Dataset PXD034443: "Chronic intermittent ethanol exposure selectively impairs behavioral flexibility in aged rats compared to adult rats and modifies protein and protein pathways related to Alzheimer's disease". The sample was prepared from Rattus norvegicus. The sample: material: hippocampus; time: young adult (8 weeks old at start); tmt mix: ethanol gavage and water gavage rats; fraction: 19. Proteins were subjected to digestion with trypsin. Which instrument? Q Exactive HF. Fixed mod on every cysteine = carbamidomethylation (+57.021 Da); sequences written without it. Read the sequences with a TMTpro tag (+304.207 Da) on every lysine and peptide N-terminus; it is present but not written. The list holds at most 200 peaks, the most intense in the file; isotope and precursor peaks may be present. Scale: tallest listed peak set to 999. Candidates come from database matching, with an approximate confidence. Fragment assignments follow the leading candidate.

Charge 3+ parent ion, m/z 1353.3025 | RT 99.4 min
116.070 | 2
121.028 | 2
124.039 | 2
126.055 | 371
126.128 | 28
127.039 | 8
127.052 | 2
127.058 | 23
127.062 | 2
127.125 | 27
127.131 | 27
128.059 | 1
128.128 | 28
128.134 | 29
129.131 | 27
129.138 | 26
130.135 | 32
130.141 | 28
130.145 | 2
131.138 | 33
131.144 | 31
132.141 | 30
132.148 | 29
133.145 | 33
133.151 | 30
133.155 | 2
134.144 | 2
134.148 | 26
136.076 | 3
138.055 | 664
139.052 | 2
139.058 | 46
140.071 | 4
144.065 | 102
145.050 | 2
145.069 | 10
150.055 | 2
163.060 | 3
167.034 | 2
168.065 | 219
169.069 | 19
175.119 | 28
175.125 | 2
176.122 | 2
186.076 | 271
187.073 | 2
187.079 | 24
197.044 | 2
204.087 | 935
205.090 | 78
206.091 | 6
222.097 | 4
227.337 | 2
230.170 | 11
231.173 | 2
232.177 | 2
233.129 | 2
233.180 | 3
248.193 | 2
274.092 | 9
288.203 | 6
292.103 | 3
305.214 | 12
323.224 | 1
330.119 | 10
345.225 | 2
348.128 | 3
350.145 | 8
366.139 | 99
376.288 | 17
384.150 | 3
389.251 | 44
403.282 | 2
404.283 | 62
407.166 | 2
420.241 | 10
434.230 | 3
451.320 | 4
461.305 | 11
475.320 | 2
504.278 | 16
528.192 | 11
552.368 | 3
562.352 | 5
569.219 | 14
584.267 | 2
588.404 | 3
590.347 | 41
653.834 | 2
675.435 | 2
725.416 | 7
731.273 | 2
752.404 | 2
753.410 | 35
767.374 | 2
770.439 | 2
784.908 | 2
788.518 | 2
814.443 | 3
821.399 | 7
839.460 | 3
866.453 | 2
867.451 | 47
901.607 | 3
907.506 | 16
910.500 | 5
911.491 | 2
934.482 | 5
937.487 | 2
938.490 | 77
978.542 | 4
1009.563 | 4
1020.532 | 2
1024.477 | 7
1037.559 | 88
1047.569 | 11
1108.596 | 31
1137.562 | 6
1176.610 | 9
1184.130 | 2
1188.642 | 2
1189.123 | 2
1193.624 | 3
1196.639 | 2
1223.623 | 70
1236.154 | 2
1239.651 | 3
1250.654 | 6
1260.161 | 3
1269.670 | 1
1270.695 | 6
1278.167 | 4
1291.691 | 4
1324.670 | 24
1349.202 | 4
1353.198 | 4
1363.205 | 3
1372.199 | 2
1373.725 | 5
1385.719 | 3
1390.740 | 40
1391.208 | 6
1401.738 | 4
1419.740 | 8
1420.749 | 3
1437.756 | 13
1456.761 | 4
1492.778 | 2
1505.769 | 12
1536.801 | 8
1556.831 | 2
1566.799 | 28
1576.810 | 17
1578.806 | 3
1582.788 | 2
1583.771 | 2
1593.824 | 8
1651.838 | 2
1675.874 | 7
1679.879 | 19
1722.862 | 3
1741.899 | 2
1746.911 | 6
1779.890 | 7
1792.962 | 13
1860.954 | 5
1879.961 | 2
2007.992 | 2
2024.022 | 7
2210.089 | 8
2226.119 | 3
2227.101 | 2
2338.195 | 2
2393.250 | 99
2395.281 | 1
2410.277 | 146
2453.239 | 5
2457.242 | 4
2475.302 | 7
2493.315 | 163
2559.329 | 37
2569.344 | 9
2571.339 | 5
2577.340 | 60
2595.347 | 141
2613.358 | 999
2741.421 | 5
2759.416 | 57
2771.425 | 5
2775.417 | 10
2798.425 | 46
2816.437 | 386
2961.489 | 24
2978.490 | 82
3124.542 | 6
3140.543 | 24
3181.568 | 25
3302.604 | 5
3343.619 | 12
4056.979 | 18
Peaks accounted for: 175.12 = y1, 389.25 = y3, 504.28 = y4, 404.28 = b1, 461.31 = b2, 590.35 = b3, 753.41 = b4, 867.45 = b5, 938.49 = b6, 1037.56 = b7, 1108.60 = b8, 1223.62 = b9, 1324.67 = b10, 1437.76 = b11, 1566.80 = b12, 1679.88 = b13, 1792.96 = b14, 376.29 = a1, 725.42 = a4, 839.46 = a5, 910.50 = a6, 1009.56 = a7, 138.06 = HexNAc fragment, 144.07 = HexNAc fragment, 168.07 = HexNAc-2H2O, 186.08 = HexNAc-H2O, 204.09 = HexNAc, 366.14 = HexHexNAc, 528.19 = Hex2HexNAc, 2410.28 = Y0, 2613.36 = Y1, 2759.42 = Y1+Fuc, 2816.44 = Y2, 2978.49 = Y3, 3140.54 = Y4, 187.07 = GE internal, 305.21 = whole tag, 126.13 = tag reporter, 127.13 = tag reporter, 127.13 = tag reporter, 128.13 = tag reporter, 128.13 = tag reporter, 129.13 = tag reporter, 129.14 = tag reporter, 130.14 = tag reporter, 130.14 = tag reporter, 130.15 = tag reporter, 131.14 = tag reporter, 131.14 = tag reporter, 132.14 = tag reporter, 132.15 = tag reporter, 133.15 = tag reporter, 133.15 = tag reporter, 133.16 = tag reporter, 134.14 = tag reporter, 134.15 = tag reporter, 139.06 = HexNAc fragment isotope, 145.07 = HexNAc fragment isotope, 169.07 = HexNAc-2H2O isotope, 176.12 = y1 isotope, 187.08 = HexNAc-H2O isotope, 205.09 = HexNAc isotope, 206.09 = HexNAc 2nd isotope
Candidate: VGEYNAVADTLEIIN[Glycan:HexNAc5Hex3Fuc1]DTIR, 90%
Modifications: an N-glycan of composition HexNAc5Hex3Fuc1 on N15
Formula: C163[13C]7H278N30[15N]2O80
Error: +0.3 ppm
Explained intensity: 77%
Backbone bonds with an ion: 17 of 18
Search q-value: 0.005
Precursor neutral mass: 4056.886 Da
Residues the ladder does not order: T17-I18